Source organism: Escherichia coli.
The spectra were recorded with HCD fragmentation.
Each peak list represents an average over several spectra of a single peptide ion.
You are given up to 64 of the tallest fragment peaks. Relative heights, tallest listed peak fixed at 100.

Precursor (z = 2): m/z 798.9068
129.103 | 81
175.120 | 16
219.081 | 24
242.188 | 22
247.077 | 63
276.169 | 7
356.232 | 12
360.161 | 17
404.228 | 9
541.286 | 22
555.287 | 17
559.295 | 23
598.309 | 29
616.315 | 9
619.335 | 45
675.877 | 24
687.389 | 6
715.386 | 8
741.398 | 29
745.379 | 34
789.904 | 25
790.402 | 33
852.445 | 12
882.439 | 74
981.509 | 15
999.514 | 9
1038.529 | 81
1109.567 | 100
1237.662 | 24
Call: DMLKAGVHFGHQTR (very strong, 99%)
PTMs: none; Formula: C69H109N23O19S; Share of listed intensity explained: 91%; Bond coverage: 13 of 13; Protein: Small ribosomal subunit protein uS2 (rpsB, P0A7V0); Residues: 8-21; Order not shown by the fragments: none
Explained peaks:
- y1, 175.120
- a2, 219.081
- int(LK), 242.188
- b2, 247.077
- y2, 276.169
- int(KAGV), 356.232
- b3, 360.161
- y3, 404.228
- y4, 541.286
- y10++, 555.287
- b5, 559.295
- y5, 598.309
- b6, 616.315
- y11++, 619.335
- y12++, 675.877
- a7, 687.389
- b7, 715.386
- y13++, 741.398
- y6, 745.379
- parent-H2O++, 789.904
- parent-NH3++, 790.402
- b8, 852.445
- y7, 882.439
- y8, 981.509
- b9, 999.514
- y9, 1038.529
- y10, 1109.567
- y11, 1237.662